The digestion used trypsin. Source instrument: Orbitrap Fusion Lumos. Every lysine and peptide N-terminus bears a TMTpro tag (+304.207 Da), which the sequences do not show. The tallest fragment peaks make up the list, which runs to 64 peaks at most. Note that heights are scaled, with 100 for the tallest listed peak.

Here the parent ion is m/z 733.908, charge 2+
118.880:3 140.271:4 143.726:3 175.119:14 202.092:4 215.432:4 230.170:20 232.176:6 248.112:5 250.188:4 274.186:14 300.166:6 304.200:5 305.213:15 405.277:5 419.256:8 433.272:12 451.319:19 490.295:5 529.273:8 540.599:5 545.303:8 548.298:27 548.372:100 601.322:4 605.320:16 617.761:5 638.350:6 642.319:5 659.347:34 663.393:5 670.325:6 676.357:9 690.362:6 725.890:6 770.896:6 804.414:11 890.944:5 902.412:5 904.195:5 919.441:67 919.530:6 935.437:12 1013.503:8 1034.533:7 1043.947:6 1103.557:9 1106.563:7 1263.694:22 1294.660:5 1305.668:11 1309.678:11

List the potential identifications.
QDQQDPK
Certainty: 99%
Could also be: none

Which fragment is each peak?
451.319 -> y1 +K; 548.372 -> y2 +P; 663.393 -> y3 +D; 1034.533 -> y6 +DQQ; 433.272 -> b1 +Q; 548.298 -> b2 +D; 676.357 -> b3 +Q; 804.414 -> b4 +Q; 919.441 -> b5 +D; 902.412 -> b5-NH3; 405.277 -> a1; 305.213 -> whole tag

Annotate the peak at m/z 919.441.
That peak, m/z 919.441, is b5: the first 5 residues (QDQQD), charge 1+.

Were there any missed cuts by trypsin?
Count: 0.